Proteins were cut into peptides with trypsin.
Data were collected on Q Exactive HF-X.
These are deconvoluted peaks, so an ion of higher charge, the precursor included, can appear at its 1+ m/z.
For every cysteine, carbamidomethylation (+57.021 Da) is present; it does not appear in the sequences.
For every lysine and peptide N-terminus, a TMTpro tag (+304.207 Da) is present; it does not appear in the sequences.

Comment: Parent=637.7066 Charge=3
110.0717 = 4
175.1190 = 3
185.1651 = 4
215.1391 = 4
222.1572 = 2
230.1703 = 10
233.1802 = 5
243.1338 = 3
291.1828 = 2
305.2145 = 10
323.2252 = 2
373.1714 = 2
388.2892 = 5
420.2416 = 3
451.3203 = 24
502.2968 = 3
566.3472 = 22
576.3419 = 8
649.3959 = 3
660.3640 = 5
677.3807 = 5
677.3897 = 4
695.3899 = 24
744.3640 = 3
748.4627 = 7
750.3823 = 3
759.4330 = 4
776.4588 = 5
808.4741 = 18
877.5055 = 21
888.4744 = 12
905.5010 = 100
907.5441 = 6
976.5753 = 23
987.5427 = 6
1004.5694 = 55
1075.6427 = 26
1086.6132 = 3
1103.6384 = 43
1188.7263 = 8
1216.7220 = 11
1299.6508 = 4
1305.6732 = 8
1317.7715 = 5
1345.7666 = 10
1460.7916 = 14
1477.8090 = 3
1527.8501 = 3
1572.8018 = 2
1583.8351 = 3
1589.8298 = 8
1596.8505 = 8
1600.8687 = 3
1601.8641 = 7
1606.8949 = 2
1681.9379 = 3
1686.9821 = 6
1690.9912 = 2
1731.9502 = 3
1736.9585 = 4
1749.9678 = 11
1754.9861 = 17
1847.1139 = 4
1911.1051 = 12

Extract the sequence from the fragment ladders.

For precursor m/z 637.7066 and charge 3+: neutral mass 1910.098 Da.

The y series goes from the C-terminus, and its starting value is water plus a proton (19.018):
y1 451.3203: +432.3025 = K(+304.21)
y2 566.3472: +115.0269 = D
y3 695.3899: +129.0427 = E
y4 808.4741: +113.0842 = L/I
y5 907.5441: +99.0700 = V
Subtract the last y ion from the whole peptide (MH+): 1003.56 = a gap (residues unknown)

b-ion series, N-terminus onward, starting at 1.007 (a proton):
b2 576.3419: +575.3346 = a gap that could be D + R, after taking off the terminal +304.21
b3 677.3897: +101.0478 = T
b4 776.4588: +99.0691 = V
b5 905.5010: +129.0422 = E
b6 1004.5694: +99.0684 = V
b7 1103.6384: +99.0690 = V
b8 1216.7220: +113.0836 = L/I
b9 1345.7666: +129.0446 = E
b10 1460.7916: +115.0250 = D
Last b ion to whole peptide (MH+, less water): 432.30 = K(+304.21)

What the steps support is [gap 575.3346]TVEVVLEDK; they leave the rest open. I and L are not distinguished.

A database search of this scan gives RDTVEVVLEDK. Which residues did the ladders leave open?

Gap 575.3346 -> [+304.2071]-RD (575.335)
Its calculated mass is 1910.097 Da, and the precursor gives 1910.098.

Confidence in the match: 0.99
Fragment ions:
215.14,LE-CO internal
243.13,LE internal
305.21,intact tag
451.32,y1
566.35,y2
576.34,b2
649.40,a3
660.36,b3-NH3
677.38,y3-H2O
677.39,b3
695.39,y3
748.46,a4
759.43,b4-NH3
776.46,b4
808.47,y4
877.51,a5
888.47,b5-NH3
905.50,b5
907.54,y5
976.58,a6
987.54,b6-NH3
1004.57,b6
1075.64,a7
1086.61,b7-NH3
1103.64,b7
1188.73,a8
1216.72,b8
1317.77,a9
1345.77,b9
1460.79,b10
1911.11,p